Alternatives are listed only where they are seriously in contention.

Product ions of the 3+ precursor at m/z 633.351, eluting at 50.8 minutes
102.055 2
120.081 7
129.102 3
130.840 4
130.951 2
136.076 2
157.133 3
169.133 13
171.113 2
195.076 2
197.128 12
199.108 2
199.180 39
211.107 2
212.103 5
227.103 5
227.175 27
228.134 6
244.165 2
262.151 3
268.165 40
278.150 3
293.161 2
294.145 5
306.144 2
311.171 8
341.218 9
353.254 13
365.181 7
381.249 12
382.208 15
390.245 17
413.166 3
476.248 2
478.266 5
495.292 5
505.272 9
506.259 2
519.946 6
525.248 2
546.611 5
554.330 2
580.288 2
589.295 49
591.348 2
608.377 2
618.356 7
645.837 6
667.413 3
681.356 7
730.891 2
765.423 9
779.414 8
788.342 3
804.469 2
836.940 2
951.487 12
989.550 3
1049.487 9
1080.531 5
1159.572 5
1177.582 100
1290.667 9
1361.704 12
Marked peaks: 390.245 y3 | 505.272 y4 | 618.356 y5 | 765.423 y6 | 951.487 y8 | 476.248 y8²⁺ | 1080.531 y9 | 1177.582 y10 | 589.295 y10²⁺ | 1290.667 y11 | 645.837 y11²⁺ | 1361.704 y12 | 681.356 y12²⁺ | 730.891 y13²⁺ | 779.414 y14²⁺ | 519.946 y14³⁺ | 227.175 b2 | 341.218 b3 | 608.377 b6 | 129.102 y1-H2O | 1159.572 y10-H2O | 580.288 y10-H2O²⁺ | 591.348 b6-NH3 | 199.180 a2 | 169.133 int PV-CO | 171.113 int VA | 197.128 int PV | 199.108 int PE-CO | 212.103 int NP | 227.103 int PE | 228.134 int LN | 268.165 int PVA | 311.171 int NPV | 381.249 int PVAI | 382.208 int NPVA | 413.166 int PEGQ(deam) | 102.055 imm E | 120.081 imm F
Hits:
* ILNPVAIPEGQ(deam)FIDSRK (fairly confident, 95%)
PTMs: deamidation on Q11
Chemical formula: C86H140N22O26
Intensity explained: 84%
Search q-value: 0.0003
From protein: Myosin-6 (MYH6, P13533)
Residues: 726-742
Precursor neutral mass: 1897.031 Da
Order taken from the database: G10-Q11, S15-K17

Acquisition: Taxon: Homo sapiens. Sample conditions: material: right atrium biopsy; clinical group: mitral valve regurgitation; fraction: 11. Digestion of the proteins employed trypsin. The spectra come from Q Exactive, and fragmentation was by HCD.